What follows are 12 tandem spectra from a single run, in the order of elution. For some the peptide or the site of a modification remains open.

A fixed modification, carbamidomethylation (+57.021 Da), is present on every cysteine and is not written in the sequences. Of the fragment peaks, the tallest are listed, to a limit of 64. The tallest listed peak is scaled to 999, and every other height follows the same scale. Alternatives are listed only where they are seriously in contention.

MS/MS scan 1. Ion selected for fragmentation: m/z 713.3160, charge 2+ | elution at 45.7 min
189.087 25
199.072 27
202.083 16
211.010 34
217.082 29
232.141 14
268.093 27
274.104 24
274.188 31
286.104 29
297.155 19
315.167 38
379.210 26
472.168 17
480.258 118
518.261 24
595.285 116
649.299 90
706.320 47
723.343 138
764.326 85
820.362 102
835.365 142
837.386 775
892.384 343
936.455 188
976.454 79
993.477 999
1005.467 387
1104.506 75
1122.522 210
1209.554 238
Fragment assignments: 189.087 is a2 | 199.072 is b2-H2O | 217.082 is b2 | 232.141 is y2 | 274.104 is internal SEG | 286.104 is b3-H2O | 379.210 is y3 | 472.168 is b5-H2O | 480.258 is y4 | 595.285 is y5 | 706.320 is y6-NH3 | 723.343 is y6 | 820.362 is y7-NH3 | 837.386 is y7 | 936.455 is y8 | 976.454 is y9-NH3 | 993.477 is y9 | 1104.506 is y10-H2O | 1122.522 is y10 | 1209.554 is y11
Candidate: DTSEGVNQDTFGR
Confidence in the match: 99%
Theoretical neutral mass: 1424.6168 Da | From protein: Collagen alpha-3(VI) chain (COL6A3, P12111) | Organism: Homo sapiens | Precursor neutral mass: 1424.617 Da | Stretches of unproven order: D1-T2, G12-R13

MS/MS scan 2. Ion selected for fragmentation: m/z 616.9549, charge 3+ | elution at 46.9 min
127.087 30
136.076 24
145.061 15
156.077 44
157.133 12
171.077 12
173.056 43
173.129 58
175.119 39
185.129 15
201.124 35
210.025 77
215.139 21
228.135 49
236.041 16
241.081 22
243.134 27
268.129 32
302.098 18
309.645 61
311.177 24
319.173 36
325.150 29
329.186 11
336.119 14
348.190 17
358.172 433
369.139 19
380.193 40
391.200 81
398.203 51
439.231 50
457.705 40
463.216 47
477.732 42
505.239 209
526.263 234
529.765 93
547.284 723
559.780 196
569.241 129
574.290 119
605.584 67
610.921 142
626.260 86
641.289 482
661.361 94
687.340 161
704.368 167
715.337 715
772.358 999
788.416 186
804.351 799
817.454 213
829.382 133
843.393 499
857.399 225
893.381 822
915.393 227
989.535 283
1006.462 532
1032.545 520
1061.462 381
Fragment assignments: 127.087 is a2 | 145.061 is internal SG | 157.133 is internal LA-CO | 171.077 is internal P(ox)G | 175.119 is y1 | 185.129 is internal LA | 268.129 is b3 | 309.645 is y6 2+ | 319.173 is y3 | 325.150 is b4 | 358.172 is y7 2+ | 505.239 is y5 | 569.241 is b6 | 626.260 is b7 | 715.337 is y7 | 772.358 is y8 | 829.382 is b10-CH4SO | 843.393 is y9 | 893.381 is b10 | 1006.462 is b11
Candidate: GPP(ox)GPM(ox)GPP(ox)GLAGPP(ox)GESGR
Confidence in the match: 30%
Not ruled out: GPP(ox)GP(ox)MGPP(ox)GLAGPP(ox)GESGR, probability 20%; GP(ox)PGPM(ox)GPP(ox)GLAGPP(ox)GESGR, probability 10%; GP(ox)PGP(ox)MGPP(ox)GLAGPP(ox)GESGR, probability 5%
Localization is not certain.
Precursor neutral mass: 1847.843 Da

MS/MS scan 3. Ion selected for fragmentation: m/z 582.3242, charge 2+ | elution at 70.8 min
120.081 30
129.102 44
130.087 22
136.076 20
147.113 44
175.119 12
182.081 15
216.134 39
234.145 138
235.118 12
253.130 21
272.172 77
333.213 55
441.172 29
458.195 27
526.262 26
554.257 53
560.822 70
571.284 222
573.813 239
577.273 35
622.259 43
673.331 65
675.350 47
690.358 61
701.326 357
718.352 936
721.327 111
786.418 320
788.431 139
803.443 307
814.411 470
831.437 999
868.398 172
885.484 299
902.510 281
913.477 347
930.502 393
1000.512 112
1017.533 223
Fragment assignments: 120.081 is immonium F | 129.102 is y1-H2O | 130.087 is y1-NH3 | 147.113 is y1 | 216.134 is y2-H2O | 234.145 is y2 | 333.213 is y3 | 441.172 is b3-NH3 | 458.195 is b3 | 554.257 is b4-NH3 | 571.284 is b4 | 573.813 is precursor-NH3 2+ | 690.358 is a5 | 701.326 is b5-NH3 | 718.352 is b5 | 803.443 is a6 | 814.411 is b6-NH3 | 831.437 is b6 | 902.510 is a7 | 913.477 is b7-NH3 | 930.502 is b7 | 1000.512 is b8-NH3 | 1017.533 is b8
Candidate: (carb)-REELFIVSK
Confidence in the match: 80%
Precursor neutral mass: 1162.634 Da

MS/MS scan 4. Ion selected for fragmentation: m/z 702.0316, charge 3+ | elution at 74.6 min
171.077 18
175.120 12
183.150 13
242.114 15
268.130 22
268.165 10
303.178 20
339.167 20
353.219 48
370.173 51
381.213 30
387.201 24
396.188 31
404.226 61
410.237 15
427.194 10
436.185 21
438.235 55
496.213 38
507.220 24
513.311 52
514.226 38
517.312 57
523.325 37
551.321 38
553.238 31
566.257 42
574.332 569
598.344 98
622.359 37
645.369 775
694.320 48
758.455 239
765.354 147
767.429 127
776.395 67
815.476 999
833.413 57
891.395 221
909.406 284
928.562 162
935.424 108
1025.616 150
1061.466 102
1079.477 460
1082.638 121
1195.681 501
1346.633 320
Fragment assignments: 171.077 is internal P(ox)G | 175.120 is y1 | 242.114 is internal P(ox)GA | 268.130 is internal GPP(ox) | 268.165 is internal GPL | 303.178 is y3 | 339.167 is internal PP(ox)GA | 370.173 is internal P(ox)GAQ | 381.213 is internal P(ox)GPL | 387.201 is y4-NH3 | 396.188 is internal QGPP(ox) | 404.226 is y4 | 427.194 is internal P(ox)GAQG | 438.235 is internal P(ox)GPLG | 496.213 is b6-H2O | 513.311 is y11 2+ | 514.226 is b6 | 517.312 is y5 | 551.321 is internal P(ox)GPLGI | 553.238 is b7-H2O | 574.332 is y6 | 598.344 is y13 2+ | 645.369 is y7 | 758.455 is y8 | 767.429 is y17 2+ | 815.476 is y9 | 891.395 is b11-H2O | 909.406 is b11 | 928.562 is y10 | 1025.616 is y11 | 1061.466 is b13-H2O | 1079.477 is b13 | 1082.638 is y12 | 1195.681 is y13 | 1346.633 is b16
Candidate: GSP(ox)GAQGPP(ox)GAP(ox)GPLGIAGITGAR
Confidence in the match: 60%
Precursor neutral mass: 2103.073 Da

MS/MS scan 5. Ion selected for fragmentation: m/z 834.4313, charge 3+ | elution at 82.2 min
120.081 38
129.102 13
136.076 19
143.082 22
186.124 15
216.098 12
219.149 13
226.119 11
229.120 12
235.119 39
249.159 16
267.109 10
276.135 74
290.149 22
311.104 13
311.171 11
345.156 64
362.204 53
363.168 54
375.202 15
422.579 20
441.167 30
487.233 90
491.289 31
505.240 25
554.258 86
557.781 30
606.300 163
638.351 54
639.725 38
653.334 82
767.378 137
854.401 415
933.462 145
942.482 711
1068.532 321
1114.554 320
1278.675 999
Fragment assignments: 120.081 is immonium F | 129.102 is y1-H2O | 136.076 is immonium Y | 143.082 is b1 | 216.098 is internal QS | 235.119 is internal PH | 267.109 is internal HE | 276.135 is internal FQ | 290.149 is b2 | 345.156 is internal FQS-H2O | 362.204 is y3 | 363.168 is internal FQS | 487.233 is b4-H2O | 505.240 is b4 | 606.300 is internal PHENK | 653.334 is y5 | 767.378 is y6 | 854.401 is y7 | 933.462 is y16-H2O 2+ | 942.482 is y16 2+ | 1068.532 is y9 | 1278.675 is y11
Candidate: (carb)-VFQSLPHENKPLTLSNYQTNK
Confidence in the match: 85%
Theoretical neutral mass: 2500.2710 Da | From protein: Cystatin-B (CSTB, P04080) | Organism: Homo sapiens | Precursor neutral mass: 2500.272 Da | Stretches of unproven order: Q3-S4, P6-K10, P11-L12, T13-L14, Y17-Q18, T19-K21

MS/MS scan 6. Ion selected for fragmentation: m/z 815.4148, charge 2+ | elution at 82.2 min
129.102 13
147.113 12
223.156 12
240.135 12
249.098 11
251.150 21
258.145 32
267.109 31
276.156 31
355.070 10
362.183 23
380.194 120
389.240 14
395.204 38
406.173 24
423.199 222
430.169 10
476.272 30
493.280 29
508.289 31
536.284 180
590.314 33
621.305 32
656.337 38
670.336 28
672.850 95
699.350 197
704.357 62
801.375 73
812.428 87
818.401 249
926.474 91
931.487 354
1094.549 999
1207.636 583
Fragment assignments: 129.102 is a1 | 147.113 is y1 | 223.156 is internal HL-CO | 249.098 is internal EH-H2O | 251.150 is internal HL | 258.145 is a2 | 267.109 is internal EH | 276.156 is y2 | 362.183 is internal EHL-H2O | 380.194 is internal EHL | 389.240 is y3 | 395.204 is a3 | 423.199 is b3 | 430.169 is internal NNNS | 476.272 is y4 | 508.289 is a4 | 536.284 is b4 | 590.314 is y5 | 621.305 is b10 2+ | 672.850 is y11 2+ | 699.350 is b5 | 704.357 is y6 | 801.375 is y7-NH3 | 812.428 is b6 | 818.401 is y7 | 926.474 is b7 | 931.487 is y8 | 1094.549 is y9 | 1207.636 is y10
Candidate: (carb)-LEHLYLNNNSIEK
Confidence in the match: 85%
Theoretical neutral mass: 1628.8158 Da | From protein: Prolargin (PRELP, P51888) | Organism: Homo sapiens | Precursor neutral mass: 1628.815 Da | Stretches of unproven order: L1-E2

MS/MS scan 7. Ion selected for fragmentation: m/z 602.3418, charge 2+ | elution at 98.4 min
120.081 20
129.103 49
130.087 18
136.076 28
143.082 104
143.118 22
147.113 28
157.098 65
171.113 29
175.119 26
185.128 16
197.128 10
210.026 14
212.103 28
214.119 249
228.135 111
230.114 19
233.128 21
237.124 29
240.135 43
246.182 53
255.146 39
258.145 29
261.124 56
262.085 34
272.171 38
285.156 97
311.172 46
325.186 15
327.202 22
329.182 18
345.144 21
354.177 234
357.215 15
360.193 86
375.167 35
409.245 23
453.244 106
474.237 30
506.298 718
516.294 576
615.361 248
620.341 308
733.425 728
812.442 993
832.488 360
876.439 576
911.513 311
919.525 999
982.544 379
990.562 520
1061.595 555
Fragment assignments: 129.103 is y1-H2O | 130.087 is y1-NH3 | 136.076 is immonium Y | 143.082 is b1 | 147.113 is y1 | 212.103 is internal NP | 214.119 is b2 | 228.135 is internal LN | 230.114 is internal AAS | 233.128 is internal PY-CO | 240.135 is internal ASV-H2O | 246.182 is y2 | 258.145 is internal ASV | 261.124 is internal PY | 285.156 is b3 | 325.186 is internal LNP | 327.202 is internal VLN | 329.182 is internal AASV | 354.177 is b4-H2O | 360.193 is internal PYV | 375.167 is internal NPY | 409.245 is y3 | 453.244 is b5-H2O | 474.237 is internal NPYV | 506.298 is y4 | 620.341 is y5 | 733.425 is y6 | 832.488 is y7 | 919.525 is y8 | 990.562 is y9 | 1061.595 is y10
Candidate: (carb)-VAASVLNPYVK
Confidence in the match: 85%
Theoretical neutral mass: 1202.6659 Da | From protein: ATP synthase peripheral stalk subunit OSCP, mitochondrial (ATP5PO, P48047) | Organism: Homo sapiens | Precursor neutral mass: 1202.669 Da | Stretches of unproven order: none

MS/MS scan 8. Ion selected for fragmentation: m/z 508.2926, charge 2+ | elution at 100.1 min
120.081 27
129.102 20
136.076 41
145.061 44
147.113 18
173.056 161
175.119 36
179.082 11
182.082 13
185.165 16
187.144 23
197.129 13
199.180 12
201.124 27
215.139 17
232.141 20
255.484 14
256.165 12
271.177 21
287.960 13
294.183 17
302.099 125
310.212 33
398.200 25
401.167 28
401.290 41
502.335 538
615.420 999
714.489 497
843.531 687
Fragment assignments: 145.061 is a1 | 173.056 is b1 | 175.119 is y1 | 187.144 is internal IT-CO | 197.129 is internal IT-H2O | 215.139 is internal IT | 271.177 is y2-NH3 | 302.099 is b2 | 401.167 is b3 | 401.290 is y3 | 502.335 is y4 | 615.420 is y5 | 714.489 is y6 | 843.531 is y7
Candidate: (carb)-EEVITLIR
Confidence in the match: 90%
Theoretical neutral mass: 1014.5710 Da | From protein: Ras GTPase-activating-like protein IQGAP1 (IQGAP1, P46940) | Organism: Homo sapiens | Precursor neutral mass: 1014.571 Da | Stretches of unproven order: none

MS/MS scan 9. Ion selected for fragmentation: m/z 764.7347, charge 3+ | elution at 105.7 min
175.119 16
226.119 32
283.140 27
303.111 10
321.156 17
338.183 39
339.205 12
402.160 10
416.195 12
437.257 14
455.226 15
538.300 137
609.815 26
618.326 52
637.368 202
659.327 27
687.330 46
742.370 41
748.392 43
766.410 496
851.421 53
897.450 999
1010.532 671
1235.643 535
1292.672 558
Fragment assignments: 175.119 is y1 | 226.119 is internal PQ | 283.140 is internal GPQ | 321.156 is y2-NH3 | 338.183 is y2 | 339.205 is internal PQL | 402.160 is internal NTAN(deam) | 437.257 is y3 | 538.300 is y4 | 609.815 is y10-NH3 2+ | 618.326 is y10 2+ | 637.368 is y5 | 687.330 is b7 | 748.392 is y6-H2O | 766.410 is y6 | 897.450 is y7 | 1010.532 is y8 | 1235.643 is y10 | 1292.672 is y11
Candidate: VSVNTAN(deam)VTLGPQLMEVTVYR
Confidence in the match: 55%
Not ruled out: VSVN(deam)TANVTLGPQLMEVTVYR, probability 35%
From protein: Transmembrane glycoprotein NMB (GPNMB, Q14956) | Organism: Homo sapiens | Precursor neutral mass: 2291.182 Da

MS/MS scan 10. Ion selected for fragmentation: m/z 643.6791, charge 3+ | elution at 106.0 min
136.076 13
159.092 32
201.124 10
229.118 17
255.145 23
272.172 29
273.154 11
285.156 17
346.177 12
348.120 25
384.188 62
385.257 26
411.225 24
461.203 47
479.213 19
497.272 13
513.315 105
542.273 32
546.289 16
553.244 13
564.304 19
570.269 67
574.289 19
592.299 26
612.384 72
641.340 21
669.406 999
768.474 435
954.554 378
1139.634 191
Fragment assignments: 136.076 is immonium Y | 159.092 is immonium W | 201.124 is a2 | 229.118 is b2 | 255.145 is y2-NH3 | 272.172 is y2 | 285.156 is internal GVQ | 384.188 is internal PTGQ | 385.257 is y3 | 461.203 is b4-H2O | 479.213 is b4 | 513.315 is y4 | 564.304 is a5 | 570.269 is internal PTGQW | 574.289 is b5-H2O | 592.299 is b5 | 612.384 is y5 | 669.406 is y6 | 768.474 is y7 | 954.554 is y8 | 1139.634 is y10
Candidate: LN(deam)YSLPTGQWVGVQLPR
Confidence in the match: 98%
Theoretical neutral mass: 1928.0156 Da | From protein: Tenascin (TNC, P24821) | Organism: Homo sapiens | Precursor neutral mass: 1928.015 Da | Stretches of unproven order: L1-N2, Y3-S4, P6-T7, G8-Q9, P16-R17

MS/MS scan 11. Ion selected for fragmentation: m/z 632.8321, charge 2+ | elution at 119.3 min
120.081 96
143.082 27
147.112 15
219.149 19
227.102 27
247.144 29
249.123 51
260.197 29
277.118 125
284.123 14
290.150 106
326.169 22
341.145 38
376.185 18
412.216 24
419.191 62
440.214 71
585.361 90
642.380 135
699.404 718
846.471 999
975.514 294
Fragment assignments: 120.081 is immonium F | 143.082 is b1 | 147.112 is y1 | 227.102 is internal PE | 249.123 is internal FE-CO | 260.197 is y2 | 277.118 is internal FE | 284.123 is internal GPE | 290.150 is b2 | 326.169 is internal PEV | 341.145 is internal GGPE | 419.191 is b3 | 585.361 is y5 | 642.380 is y6 | 699.404 is y7 | 846.471 is y8 | 975.514 is y9
Candidate: (carb)-VFEFGGPEVLK
Confidence in the match: 85%
Theoretical neutral mass: 1263.6499 Da | From protein: Quinone oxidoreductase (CRYZ, Q08257) | Organism: Homo sapiens | Precursor neutral mass: 1263.650 Da | Stretches of unproven order: P7-V9

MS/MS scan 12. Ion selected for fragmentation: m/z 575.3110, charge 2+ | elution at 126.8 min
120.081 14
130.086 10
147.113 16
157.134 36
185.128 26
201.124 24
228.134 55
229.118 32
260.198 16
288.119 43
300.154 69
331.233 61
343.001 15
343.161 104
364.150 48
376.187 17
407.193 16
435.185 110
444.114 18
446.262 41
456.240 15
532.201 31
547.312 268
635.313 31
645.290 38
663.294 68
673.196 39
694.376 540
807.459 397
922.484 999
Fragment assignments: 120.081 is immonium F | 130.086 is y1-NH3 | 147.113 is y1 | 157.134 is internal AI-CO | 185.128 is internal AI | 201.124 is internal ID-CO | 228.134 is b2 | 229.118 is internal ID | 260.198 is y2 | 288.119 is internal TDA | 300.154 is internal DAI | 331.233 is y3 | 343.161 is b3 | 364.150 is internal FTD | 376.187 is internal DLF | 435.185 is internal FTDA | 446.262 is y4 | 456.240 is b4 | 547.312 is y5 | 694.376 is y6 | 807.459 is y7 | 922.484 is y8
Candidate: (carb)-AIDLFTDAIK
Confidence in the match: 75%
Precursor neutral mass: 1148.607 Da

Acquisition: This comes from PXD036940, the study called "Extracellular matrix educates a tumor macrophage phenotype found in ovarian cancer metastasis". Taxonomy: Homo sapiens. Sample details: clinical group: ovarian cancer metastasis; extract: ECM enrichment, urea solubilization, trypsin digest. Digest: trypsin. The spectra were recorded on Q Exactive.